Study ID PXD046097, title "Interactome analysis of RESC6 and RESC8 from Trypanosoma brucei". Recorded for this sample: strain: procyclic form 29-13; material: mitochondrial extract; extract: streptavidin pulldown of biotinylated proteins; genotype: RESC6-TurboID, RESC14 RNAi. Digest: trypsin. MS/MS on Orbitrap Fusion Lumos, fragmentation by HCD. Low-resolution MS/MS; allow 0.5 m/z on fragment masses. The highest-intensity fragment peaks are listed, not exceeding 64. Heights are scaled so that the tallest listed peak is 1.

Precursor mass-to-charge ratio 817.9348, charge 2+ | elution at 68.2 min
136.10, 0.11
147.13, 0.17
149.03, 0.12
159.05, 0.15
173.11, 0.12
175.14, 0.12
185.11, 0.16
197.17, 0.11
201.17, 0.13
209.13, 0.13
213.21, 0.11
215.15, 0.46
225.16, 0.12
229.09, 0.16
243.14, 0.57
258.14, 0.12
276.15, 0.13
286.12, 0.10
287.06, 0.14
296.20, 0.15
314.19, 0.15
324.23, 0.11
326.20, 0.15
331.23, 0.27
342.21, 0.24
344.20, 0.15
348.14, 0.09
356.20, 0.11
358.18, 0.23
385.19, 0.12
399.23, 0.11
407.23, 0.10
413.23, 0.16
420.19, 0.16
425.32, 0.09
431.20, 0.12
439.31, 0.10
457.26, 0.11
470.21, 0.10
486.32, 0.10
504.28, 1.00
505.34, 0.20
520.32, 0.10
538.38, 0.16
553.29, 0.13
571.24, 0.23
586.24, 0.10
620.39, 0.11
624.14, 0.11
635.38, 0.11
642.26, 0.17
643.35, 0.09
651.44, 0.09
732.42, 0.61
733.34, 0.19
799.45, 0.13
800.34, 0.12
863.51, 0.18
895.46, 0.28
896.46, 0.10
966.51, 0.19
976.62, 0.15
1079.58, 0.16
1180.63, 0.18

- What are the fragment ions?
  136.10: Y immonium, 147.13: y1, 215.15: a2, 225.16: b2-H2O, 243.14: b2, 276.15: y2, 314.19: a3, 324.23: b3-H2O, 342.21: b3, 407.23: y3, 486.32: y4-H2O, 504.28: y4, 505.34: y4 isotope, 538.38: b5-H2O, 635.38: y5, 651.44: b6-H2O, 732.42: y6, 733.34: y6 isotope, 895.46: y7, 896.46: y7 isotope, 966.51: y8, 1079.58: y9, 1180.63: y10

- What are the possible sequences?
  ELVLTLAYPMPMEK (99%)

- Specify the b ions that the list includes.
  b2 and b3.